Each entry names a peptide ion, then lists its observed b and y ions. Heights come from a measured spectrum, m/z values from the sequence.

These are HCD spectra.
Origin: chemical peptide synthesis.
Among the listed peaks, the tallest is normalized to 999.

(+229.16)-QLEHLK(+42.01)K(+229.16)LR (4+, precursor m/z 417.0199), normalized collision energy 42
175.119 360 y1
288.203 50 y2
323.234 40 y3^2
355.908 60 y6^3
358.229 999 b1
369.211 100 b4^2
408.287 230 y4^2
459.959 20 b7^3
464.829 380 y5^2
471.313 400 b2
533.358 130 y6^2
597.880 50 y7^2
600.355 430 b3
645.461 20 y3
654.422 20 y8^2
737.414 40 b4
815.566 20 y4
928.651 30 y5
1020.604 20 b6

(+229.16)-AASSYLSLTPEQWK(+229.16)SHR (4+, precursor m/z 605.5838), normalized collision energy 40
175.119 480 y1
301.207 260 b1
312.178 50 y2
372.244 150 b2
378.738 30 y4^2
399.210 70 y3
432.905 60 y8^3
459.276 280 b3
471.777 70 y5^2
535.806 180 y6^2
546.308 999 b4
600.328 160 y7^2
648.854 919 y8^2
699.378 230 y9^2
709.372 749 b5
755.920 60 y10^2
799.436 180 y11^2
822.456 160 b6
855.978 30 y12^2
909.488 90 b7
942.547 50 y5
1054.575 20 b15^2
1070.606 20 y6
1199.648 20 y7
1296.701 50 y8

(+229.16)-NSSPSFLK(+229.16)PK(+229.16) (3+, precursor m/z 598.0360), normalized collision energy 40
344.213 170 b1
376.276 509 y1
415.797 70 y3^2
431.245 140 b2
472.339 90 y4^2
473.328 999 y2
518.277 250 b3
637.915 190 y7^2
660.390 190 b8^2
681.431 80 y8^2
702.362 130 b5
724.948 60 y9^2
830.586 80 y3
849.430 160 b6
962.514 170 b7
1274.824 40 y7

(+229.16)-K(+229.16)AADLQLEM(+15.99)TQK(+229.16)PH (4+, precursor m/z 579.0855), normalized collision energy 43
156.077 400 y1
253.130 220 y2
294.218 30 b1^2
329.736 30 b2^2
365.255 50 b3^2
422.768 999 b4^2
479.310 260 b5^2
543.340 669 b6^2
599.882 120 b7^2
610.387 20 y3
658.465 10 b2
664.403 90 b8^2
729.502 10 b3
738.446 20 y4
839.494 20 y5
844.529 100 b4
957.613 40 b5
1085.672 40 b6

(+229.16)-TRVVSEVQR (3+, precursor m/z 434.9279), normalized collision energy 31
175.119 749 y1
244.163 250 b2^2
402.246 375 y3
451.269 999 b6^2
500.803 500 b7^2
531.289 250 y4
564.832 500 b8^2
618.321 749 y5
717.389 250 y6

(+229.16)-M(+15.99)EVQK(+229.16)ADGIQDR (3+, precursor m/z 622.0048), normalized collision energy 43
175.119 999 y1
290.146 60 y2
377.206 20 b1
418.204 50 y3
506.248 20 b2
531.289 20 y4
545.820 10 b5^2
566.320 40 y8^2
581.339 20 b6^2
588.310 859 y5
605.317 10 b3
630.349 30 y9^2
638.852 20 b7^2
667.363 20 b8^2
679.883 40 y10^2
703.337 50 y6
744.404 70 y11^2
774.374 60 y7

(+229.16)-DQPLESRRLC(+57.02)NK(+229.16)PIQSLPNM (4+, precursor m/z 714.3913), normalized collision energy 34
150.058 194 y1
264.101 492 y2
345.197 626 b1
361.154 999 y3
404.561 30 b8^3
473.256 522 b2
528.288 45 b7^2
533.614 30 b11^3
570.308 30 b3
652.700 119 y14^3
681.710 119 y15^3
683.393 164 b4
685.051 45 b13^3
722.745 194 b14^3
765.432 388 b15^3
794.442 462 b16^3
794.770 522 y18^3
799.917 75 b11^2
812.435 358 b5
832.137 298 b17^3
837.456 89 y19^3
900.495 149 y13^2
902.502 75 b19^3

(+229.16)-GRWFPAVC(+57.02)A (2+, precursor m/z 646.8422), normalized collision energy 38
250.086 859 y2
349.154 90 y3
388.724 200 b4^2
437.250 340 b5^2
443.293 140 b2
472.769 999 b6^2
517.244 160 y5
522.303 460 b7^2
602.318 250 b8^2
629.372 50 b3
664.312 20 y6
776.440 120 b4
873.493 20 b5
944.530 250 b6
1043.599 130 b7

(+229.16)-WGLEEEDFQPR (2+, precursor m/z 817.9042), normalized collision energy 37
175.119 110 y1
272.172 290 y2
400.230 60 y3
416.250 220 b1
473.271 190 b2
547.299 999 y4
586.355 190 b3
662.326 140 y5
715.398 250 b4
791.368 120 y6
844.440 170 b5
920.411 130 y7
973.483 100 b6
1049.453 80 y8
1088.510 569 b7
1162.537 50 y9
1219.559 260 y10
1235.578 80 b8
1363.637 60 b9

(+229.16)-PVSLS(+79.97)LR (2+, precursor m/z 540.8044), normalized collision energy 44
175.119 999 y1
288.203 290 y2
327.223 20 b1
426.291 330 b2
513.323 460 b3
626.407 120 b4

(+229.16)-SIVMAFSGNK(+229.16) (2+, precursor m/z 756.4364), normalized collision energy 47
317.202 999 b1
376.276 180 y1
430.286 649 b2
490.319 50 y2
529.355 460 b3
547.340 80 y3
634.372 90 y4
660.395 210 b4
731.432 90 b5
781.441 40 y5
852.478 30 y6
878.501 20 b6
983.518 20 y7